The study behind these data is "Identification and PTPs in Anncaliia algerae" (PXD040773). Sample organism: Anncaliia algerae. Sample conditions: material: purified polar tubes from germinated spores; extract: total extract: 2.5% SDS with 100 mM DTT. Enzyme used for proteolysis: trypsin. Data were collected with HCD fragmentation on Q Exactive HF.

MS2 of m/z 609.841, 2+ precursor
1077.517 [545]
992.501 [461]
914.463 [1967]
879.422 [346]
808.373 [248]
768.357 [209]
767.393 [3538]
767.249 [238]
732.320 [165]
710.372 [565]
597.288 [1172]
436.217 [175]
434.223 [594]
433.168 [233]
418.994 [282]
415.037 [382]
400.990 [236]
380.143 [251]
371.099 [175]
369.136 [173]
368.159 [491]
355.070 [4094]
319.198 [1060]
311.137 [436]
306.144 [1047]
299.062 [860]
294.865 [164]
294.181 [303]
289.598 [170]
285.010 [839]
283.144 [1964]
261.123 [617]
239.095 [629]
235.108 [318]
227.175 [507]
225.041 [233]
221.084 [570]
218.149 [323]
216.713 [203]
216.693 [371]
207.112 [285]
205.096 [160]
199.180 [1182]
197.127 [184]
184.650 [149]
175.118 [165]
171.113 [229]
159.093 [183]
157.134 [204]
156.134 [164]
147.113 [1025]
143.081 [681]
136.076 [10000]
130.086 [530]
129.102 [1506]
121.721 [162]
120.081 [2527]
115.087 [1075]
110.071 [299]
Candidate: LIIADSGIGMTK
Confidence: 90%
Theoretical neutral mass: 1217.6690 Da
Cleavages seen: 5 of 11
Precursor neutral mass: 1217.667 Da
Residues the ladder does not order: D5-I8, G9-T11
Fragment assignments: 129.102 y1-H2O+; 130.086 y1-NH3+; 147.113 y1+; 199.180 a2+; 227.175 b2+; 436.217 y4+; 808.373 y8+; 879.422 y9+; 992.501 y10+
Further peaks fit a co-eluting peptide: AAYFGIYDTAK [z=2] - 143.081 b2+; 218.149 y2+; 306.144 b3+; 319.198 y3+; 434.223 y4+; 597.288 y5+; 710.372 y6+; 767.393 y7+; 914.463 y8+; 1077.517 y9+